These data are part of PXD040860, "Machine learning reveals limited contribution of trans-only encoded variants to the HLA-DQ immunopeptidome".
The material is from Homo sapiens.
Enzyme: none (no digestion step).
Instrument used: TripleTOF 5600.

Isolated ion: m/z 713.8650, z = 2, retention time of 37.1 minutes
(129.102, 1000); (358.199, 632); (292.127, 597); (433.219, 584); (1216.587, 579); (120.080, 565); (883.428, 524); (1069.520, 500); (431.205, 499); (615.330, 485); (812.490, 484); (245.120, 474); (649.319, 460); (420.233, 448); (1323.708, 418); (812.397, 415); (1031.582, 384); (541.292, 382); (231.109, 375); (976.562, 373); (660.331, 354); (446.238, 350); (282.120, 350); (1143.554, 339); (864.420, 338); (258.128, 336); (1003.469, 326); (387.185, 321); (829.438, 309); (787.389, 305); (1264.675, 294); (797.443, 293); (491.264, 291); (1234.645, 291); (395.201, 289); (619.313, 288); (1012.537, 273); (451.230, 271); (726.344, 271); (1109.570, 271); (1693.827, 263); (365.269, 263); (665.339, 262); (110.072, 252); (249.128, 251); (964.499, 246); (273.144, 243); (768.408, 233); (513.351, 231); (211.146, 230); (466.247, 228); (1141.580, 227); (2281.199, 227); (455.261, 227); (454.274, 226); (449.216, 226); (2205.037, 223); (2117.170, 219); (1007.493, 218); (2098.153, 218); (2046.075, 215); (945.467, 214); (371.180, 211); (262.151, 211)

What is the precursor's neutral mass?
1425.715 Da; that is (m/z − 1.00728) times 2.

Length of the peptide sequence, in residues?
Number of residues: 12.

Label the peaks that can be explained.
120.080	imm(F)
211.146	b2+
292.127	y2+
358.199	b3+
420.233	y3+
431.205	int(PFW)
433.219	y8-H2O++
491.264	y4+
615.330	b5+
649.319	y6+
812.397	y7+
883.428	y8+
1007.493	b9+
1069.520	y9+
1216.587	y10+

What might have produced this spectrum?
- LPFWAYSAAKSW: secure

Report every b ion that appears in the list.
b2, b3, b5 and b9.

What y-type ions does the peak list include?
y2, y3, y4, y6, y7, y8, y9 and y10.

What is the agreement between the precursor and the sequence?
By calculation the m/z is 713.8613, which means an error of +5.1 ppm.